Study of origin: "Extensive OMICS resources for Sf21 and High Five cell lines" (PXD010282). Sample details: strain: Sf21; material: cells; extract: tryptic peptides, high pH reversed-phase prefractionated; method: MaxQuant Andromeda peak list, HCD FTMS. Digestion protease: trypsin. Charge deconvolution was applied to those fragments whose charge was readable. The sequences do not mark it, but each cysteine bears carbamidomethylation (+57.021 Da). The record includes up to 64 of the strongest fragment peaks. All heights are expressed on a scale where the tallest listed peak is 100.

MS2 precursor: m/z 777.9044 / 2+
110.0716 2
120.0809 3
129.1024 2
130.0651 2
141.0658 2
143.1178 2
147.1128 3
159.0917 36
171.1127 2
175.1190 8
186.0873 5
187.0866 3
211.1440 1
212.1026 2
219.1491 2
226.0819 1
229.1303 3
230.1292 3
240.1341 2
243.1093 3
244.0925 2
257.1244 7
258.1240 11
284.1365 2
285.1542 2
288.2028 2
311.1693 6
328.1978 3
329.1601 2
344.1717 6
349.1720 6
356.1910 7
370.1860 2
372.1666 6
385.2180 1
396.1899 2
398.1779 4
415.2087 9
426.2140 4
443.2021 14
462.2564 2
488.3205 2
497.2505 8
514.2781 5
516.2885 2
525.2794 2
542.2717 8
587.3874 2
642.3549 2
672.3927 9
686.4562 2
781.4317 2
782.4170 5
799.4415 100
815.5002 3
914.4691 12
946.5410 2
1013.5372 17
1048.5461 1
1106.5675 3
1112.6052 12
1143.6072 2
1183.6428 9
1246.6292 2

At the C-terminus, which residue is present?
Residue: arginine (R).

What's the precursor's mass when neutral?
By the relation M = (m/z − 1.00728) × 2, M is 1553.794 Da.

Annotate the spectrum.
175.1190	y1
288.2028	y2
516.2885	y4
799.4415	y7
914.4691	y8
1013.5372	y9
1112.6052	y10
1183.6428	y11
186.0873	b3
372.1666	b4
443.2021	b5
542.2717	b6
385.2180	y3-NH3
781.4317	y7-H2O
782.4170	y7-NH3
344.1717	a4
415.2087	a5
514.2781	a6
143.1178	internal-AV-CO
171.1127	internal-AV
230.1292	internal-AW-CO
258.1240	internal-AW
329.1601	internal-AWA
159.0917	immonium W

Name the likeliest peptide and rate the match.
{"GGAWAVVDPSVNNLR": "confident, 99%"}

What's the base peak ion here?
The peak at m/z 799.4415 is assigned to y7, which represents the last 7 residues (PSVNNLR), charge 1+.

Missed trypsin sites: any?
Missed cleavages: none.

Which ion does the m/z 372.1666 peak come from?
Identity of m/z 372.1666: b4 - the first 4 residues (GGAW), charge 1+.

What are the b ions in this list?
b3, b4, b5 and b6.